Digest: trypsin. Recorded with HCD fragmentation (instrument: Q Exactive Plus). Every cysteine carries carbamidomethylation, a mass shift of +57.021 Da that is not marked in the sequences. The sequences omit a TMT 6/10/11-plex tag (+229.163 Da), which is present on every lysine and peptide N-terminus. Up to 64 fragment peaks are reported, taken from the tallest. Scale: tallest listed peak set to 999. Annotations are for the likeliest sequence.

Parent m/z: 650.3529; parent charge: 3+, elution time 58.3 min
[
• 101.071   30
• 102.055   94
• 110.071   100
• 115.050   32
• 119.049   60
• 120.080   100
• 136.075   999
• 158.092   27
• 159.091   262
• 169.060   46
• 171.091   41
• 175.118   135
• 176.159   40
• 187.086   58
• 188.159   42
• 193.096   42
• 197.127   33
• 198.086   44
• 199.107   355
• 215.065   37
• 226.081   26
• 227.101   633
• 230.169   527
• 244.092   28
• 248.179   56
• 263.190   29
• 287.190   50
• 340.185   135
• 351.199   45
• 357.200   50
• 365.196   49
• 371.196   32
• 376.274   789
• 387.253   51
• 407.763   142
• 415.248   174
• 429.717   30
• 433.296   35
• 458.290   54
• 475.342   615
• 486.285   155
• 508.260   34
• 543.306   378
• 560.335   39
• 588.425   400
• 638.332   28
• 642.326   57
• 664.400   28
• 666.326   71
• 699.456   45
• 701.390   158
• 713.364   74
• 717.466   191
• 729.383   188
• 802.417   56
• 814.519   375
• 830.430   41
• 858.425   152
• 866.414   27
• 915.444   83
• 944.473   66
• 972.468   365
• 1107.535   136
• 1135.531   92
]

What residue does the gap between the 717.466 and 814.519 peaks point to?
That is a gap of 97.053, so it matches proline (P) (residue mass 97.053).

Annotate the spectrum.
  376.274 y1
  475.342 y2
  588.425 y3
  717.466 y4
  814.519 y5
  407.763 y5^2+
  287.190 b1
  415.248 b2
  486.285 b3
  543.306 b4
  729.383 b5
  858.425 b6
  915.444 b7
  972.468 b8
  1135.531 b9
  699.456 y4-H2O
  387.253 a2
  458.290 a3
  701.390 a5
  830.430 a6
  944.473 a8
  1107.535 a9
  115.050 internal GG
  199.107 internal PE-CO
  226.081 internal EGG-H2O
  227.101 internal PE
  244.092 internal EGG
  340.185 internal PEI
  101.071 imm(Q)
  102.055 imm(E)
  136.075 imm(Y)
  159.091 imm(W)
  230.169 whole tag

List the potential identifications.
GQAGWEGGYPEIVK
Confidence: very high, 99%

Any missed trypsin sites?
No, none.

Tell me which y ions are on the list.
y1, y2, y3, y4 and y5.

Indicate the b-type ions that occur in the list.
b1, b2, b3, b4, b5, b6, b7, b8 and b9.